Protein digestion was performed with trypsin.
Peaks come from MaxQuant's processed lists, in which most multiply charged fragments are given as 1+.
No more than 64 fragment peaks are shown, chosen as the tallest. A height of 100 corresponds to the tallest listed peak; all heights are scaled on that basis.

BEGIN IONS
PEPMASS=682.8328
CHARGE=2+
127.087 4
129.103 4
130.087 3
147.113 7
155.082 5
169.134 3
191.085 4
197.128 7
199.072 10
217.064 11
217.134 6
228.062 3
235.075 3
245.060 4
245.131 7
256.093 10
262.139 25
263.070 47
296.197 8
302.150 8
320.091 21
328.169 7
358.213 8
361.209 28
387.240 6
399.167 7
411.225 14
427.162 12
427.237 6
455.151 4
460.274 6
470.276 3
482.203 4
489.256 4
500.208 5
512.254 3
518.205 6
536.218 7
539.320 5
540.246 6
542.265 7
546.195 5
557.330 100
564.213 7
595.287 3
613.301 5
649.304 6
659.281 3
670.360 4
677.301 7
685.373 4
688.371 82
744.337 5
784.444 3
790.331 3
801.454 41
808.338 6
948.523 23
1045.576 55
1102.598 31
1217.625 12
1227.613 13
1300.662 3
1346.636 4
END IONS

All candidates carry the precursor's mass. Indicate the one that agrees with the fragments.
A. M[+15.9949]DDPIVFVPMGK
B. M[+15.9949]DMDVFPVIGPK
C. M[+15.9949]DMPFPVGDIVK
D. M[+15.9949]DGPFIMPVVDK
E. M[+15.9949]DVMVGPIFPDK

D fits best. b and y ions with a match: 4 for A, 4 for B, 4 for C, 16 for D and 5 for E.

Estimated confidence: near certain
Peak labels: 147.113 (y1+) | 262.139 (y2+) | 361.209 (y3+) | 460.274 (y4+) | 557.330 (y5+) | 688.371 (y6+) | 801.454 (y7+) | 948.523 (y8+) | 1045.576 (y9+) | 1102.598 (y10+) | 1217.625 (y11+) | 263.070 (b2+) | 320.091 (b3+) | 564.213 (b5+) | 677.301 (b6+) | 808.338 (b7+) | 129.103 (y1-H2O+) | 130.087 (y1-NH3+) | 539.320 (y5-H2O+) | 670.360 (y6-H2O+) | 199.072 (b2-CH4SO+) | 245.060 (b2-H2O+) | 256.093 (b3-CH4SO+) | 613.301 (b6-CH4SO+) | 659.281 (b6-H2O+) | 744.337 (b7-CH4SO+) | 790.331 (b7-H2O+) | 235.075 (a2+) | 536.218 (a5+) | 649.304 (a6+) | 127.087 (int. GP-CO) | 155.082 (int. GP) | 169.134 (int. PV-CO) | 197.128 (int. PV) | 217.134 (int. PF-CO) | 245.131 (int. PF) | 296.197 (int. PVV) | 302.150 (int. GPF) | 328.169 (int. MPV) | 358.213 (int. PFI) | 411.225 (int. PVVD) | 427.237 (int. MPVV) | 489.256 (int. PFIM) | 685.373 (int. PFIMPV)